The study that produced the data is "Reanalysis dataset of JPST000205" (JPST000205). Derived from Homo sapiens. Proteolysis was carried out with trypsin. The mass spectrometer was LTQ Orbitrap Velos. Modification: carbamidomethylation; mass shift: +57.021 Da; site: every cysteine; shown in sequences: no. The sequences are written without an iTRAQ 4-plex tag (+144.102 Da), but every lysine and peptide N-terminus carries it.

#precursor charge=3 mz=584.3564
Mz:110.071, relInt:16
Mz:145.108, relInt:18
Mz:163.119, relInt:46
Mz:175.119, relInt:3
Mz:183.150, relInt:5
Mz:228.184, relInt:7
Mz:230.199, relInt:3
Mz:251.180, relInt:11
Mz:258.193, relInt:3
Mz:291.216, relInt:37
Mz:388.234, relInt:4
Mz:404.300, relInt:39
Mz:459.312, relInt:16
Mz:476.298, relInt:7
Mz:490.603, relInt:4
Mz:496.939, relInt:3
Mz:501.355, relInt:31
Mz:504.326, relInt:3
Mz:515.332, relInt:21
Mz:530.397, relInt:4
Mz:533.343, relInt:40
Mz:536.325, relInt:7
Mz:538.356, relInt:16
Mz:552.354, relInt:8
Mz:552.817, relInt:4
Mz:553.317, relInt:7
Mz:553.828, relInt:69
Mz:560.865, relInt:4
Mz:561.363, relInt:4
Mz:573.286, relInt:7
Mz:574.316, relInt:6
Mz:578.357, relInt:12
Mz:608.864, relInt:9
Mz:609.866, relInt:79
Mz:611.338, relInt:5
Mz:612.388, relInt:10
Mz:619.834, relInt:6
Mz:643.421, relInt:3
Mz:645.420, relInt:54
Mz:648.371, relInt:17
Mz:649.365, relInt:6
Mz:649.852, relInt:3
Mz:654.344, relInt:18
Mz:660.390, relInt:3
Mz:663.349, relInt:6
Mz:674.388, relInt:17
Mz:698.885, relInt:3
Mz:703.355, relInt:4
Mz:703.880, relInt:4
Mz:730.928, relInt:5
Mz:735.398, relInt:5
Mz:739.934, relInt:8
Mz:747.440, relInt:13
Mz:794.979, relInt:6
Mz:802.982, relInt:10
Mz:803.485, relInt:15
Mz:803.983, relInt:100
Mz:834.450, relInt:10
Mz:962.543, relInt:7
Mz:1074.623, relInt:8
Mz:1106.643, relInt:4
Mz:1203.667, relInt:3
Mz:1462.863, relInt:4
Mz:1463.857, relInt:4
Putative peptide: LKDKWDELK, 99%
Elemental formula: C70[13C]12H135N17[15N]4O20 | Monoisotopic mass: 1750.0476 Da | Mass error: -0.1 ppm | Protein's organism: Homo sapiens | Measured neutral mass: 1750.047 Da
Peak assignments: 291.216 -> y1 | 404.300 -> y2 | 533.343 -> y3 | 648.371 -> y4 | 834.450 -> y5 | 1106.643 -> y6 | 553.828 -> y6(2+) | 611.338 -> y7(2+) | 747.440 -> y8(2+) | 258.193 -> b1 | 530.397 -> b2 | 645.420 -> b3 | 459.312 -> b4(2+) | 552.354 -> b5(2+) | 609.866 -> b6(2+) | 674.388 -> b7(2+) | 730.928 -> b8(2+) | 515.332 -> y3-18 | 1203.667 -> y7-18 | 230.199 -> a1 | 578.357 -> parent-18(3+) | 388.234 -> internal KD | 574.316 -> internal DKW | 703.355 -> internal KWDE | 145.108 -> intact tag